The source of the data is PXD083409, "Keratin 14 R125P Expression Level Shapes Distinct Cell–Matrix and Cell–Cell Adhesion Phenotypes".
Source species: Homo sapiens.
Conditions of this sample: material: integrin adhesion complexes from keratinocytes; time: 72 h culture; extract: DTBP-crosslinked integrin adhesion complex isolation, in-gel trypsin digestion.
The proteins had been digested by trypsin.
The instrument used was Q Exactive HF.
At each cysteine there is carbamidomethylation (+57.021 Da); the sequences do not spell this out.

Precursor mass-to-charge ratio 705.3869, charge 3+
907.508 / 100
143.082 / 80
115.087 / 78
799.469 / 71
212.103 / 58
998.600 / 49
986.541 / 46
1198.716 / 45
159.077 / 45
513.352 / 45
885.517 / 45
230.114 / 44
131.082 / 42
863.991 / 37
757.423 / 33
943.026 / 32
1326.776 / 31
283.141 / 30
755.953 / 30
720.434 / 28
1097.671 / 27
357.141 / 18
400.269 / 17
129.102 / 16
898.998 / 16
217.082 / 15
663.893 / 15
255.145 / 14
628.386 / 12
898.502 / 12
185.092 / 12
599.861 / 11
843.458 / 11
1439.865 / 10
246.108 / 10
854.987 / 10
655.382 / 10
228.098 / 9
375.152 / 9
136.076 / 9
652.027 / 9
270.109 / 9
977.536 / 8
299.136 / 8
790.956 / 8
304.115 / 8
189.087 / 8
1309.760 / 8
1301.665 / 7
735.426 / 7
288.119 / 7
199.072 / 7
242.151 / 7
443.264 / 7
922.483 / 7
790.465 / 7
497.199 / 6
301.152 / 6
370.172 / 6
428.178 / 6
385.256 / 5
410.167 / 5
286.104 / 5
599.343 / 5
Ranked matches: {"AASASESALQTVIKEDLPRK": 0.99}
Elemental formula: C90H156N26O32 | Precursor error: +0.5 ppm | Share of listed intensity explained: 90% | Bonds covered: 15 of 19 | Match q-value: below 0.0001 | Source protein: Laminin subunit alpha-3 (LAMA3, Q16787) | Location: 2196-2215 | Taxon: Homo sapiens
Identified fragments:
m/z 115.087: a2
m/z 129.102: y1-18
m/z 131.082: int. AS-28
m/z 143.082: b2
m/z 159.077: int. AS
m/z 189.087: int. SE-28
m/z 199.072: int. SE-18
m/z 212.103: b3-18
m/z 217.082: int. SE
m/z 228.098: int. SAS-18
m/z 230.114: b3
m/z 242.151: int. LQ
m/z 246.108: int. SAS
m/z 270.109: int. ASE-18
m/z 283.141: b4-18
m/z 286.104: int. SES-18
m/z 288.119: int. ASE
m/z 301.152: b4
m/z 304.115: int. SES
m/z 370.172: b5-18
m/z 375.152: int. SASE
m/z 400.269: y3
m/z 443.264: y7^2
m/z 513.352: y4
m/z 599.861: y10^2
m/z 655.382: y11-17^2
m/z 663.893: y11^2
m/z 720.434: y12^2
m/z 755.953: y13^2
m/z 757.423: y6
m/z 790.465: y14-18^2
m/z 790.956: y14-17^2
m/z 799.469: y14^2
m/z 854.987: y15-18^2
m/z 863.991: y15^2
m/z 885.517: y7
m/z 898.502: y16-18^2
m/z 898.998: y16-17^2
m/z 907.508: y16^2
m/z 943.026: y17^2
m/z 977.536: y18-18^2
m/z 986.541: y18^2
m/z 998.600: y8
m/z 1097.671: y9
m/z 1198.716: y10
m/z 1309.760: y11-17
m/z 1326.776: y11
m/z 1439.865: y12